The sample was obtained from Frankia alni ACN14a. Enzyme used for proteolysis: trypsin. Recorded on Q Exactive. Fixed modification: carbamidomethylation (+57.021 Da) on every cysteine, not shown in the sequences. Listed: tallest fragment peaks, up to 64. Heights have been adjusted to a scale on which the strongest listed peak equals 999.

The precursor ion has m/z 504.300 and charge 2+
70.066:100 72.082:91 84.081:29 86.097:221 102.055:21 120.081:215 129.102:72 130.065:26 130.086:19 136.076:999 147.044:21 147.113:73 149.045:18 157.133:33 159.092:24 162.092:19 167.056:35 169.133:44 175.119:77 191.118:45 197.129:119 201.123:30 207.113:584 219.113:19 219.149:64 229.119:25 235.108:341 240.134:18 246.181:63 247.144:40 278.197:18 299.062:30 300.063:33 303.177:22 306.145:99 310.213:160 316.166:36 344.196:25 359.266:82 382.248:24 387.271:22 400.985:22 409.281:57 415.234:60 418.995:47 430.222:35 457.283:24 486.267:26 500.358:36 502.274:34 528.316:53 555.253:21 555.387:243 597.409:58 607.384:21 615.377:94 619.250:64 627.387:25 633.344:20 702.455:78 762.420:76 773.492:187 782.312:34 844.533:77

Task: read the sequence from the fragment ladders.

Precursor record: m/z 504.300 | charge 2+ | neutral mass 1006.585 Da.

Here is the y series, read from the C-terminus and starting from water plus a proton (19.018):
y1 147.113: +128.095 = K
y2 246.181: +99.068 = V
y3 359.266: +113.085 = L/I
y5 555.387: +196.121 = tentatively P + V, order unknown
y6 702.455: +147.068 = F
y7 773.492: +71.037 = A
y8 844.533: +71.041 = A
Taking the last y ion from MH+ leaves 163.06 = Y

The b series goes from the N-terminus, and its starting value is a proton (1.007):
b2 235.108: +234.101 = tentatively A + Y, or F + S, or H + P, order unknown
b3 306.145: +71.037 = A
b? 762.420: +456.275 = an unread stretch
The gap from the last b ion to the whole peptide (MH+, less water) is 227.16, which corresponds to tentatively K + V, order unknown

That gives YAAF<196.121>LVK; these steps do not settle the rest. Mass does not tell L from I, so L stands for either.

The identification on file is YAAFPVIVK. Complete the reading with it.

- PV: calculated 196.121, observed 196.121
Calculated mass 1006.585 Da; observed 1006.585 Da.

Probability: 99%
Labelled peaks:
- 70.066: P immonium
- 72.082: V immonium
- 84.081: K-NH3 immonium
- 86.097: L/I immonium
- 120.081: F immonium
- 129.102: y_1-H2O
- 130.086: y_1-NH3
- 136.076: Y immonium
- 147.113: y_1
- 169.133: internal-PV-CO
- 191.118: internal-AF-CO
- 197.129: internal-PV
- 207.113: a_2
- 219.113: internal-AF
- 235.108: b_2
- 246.181: y_2
- 278.197: y_5(2+)
- 306.145: b_3
- 310.213: internal-PVI
- 316.166: internal-AFP
- 344.196: internal-FPV
- 359.266: y_3
- 409.281: internal-PVIV
- 415.234: internal-AFPV
- 457.283: internal-FPVI
- 555.387: y_5
- 702.455: y_6
- 762.420: b_7
- 773.492: y_7
- 844.533: y_8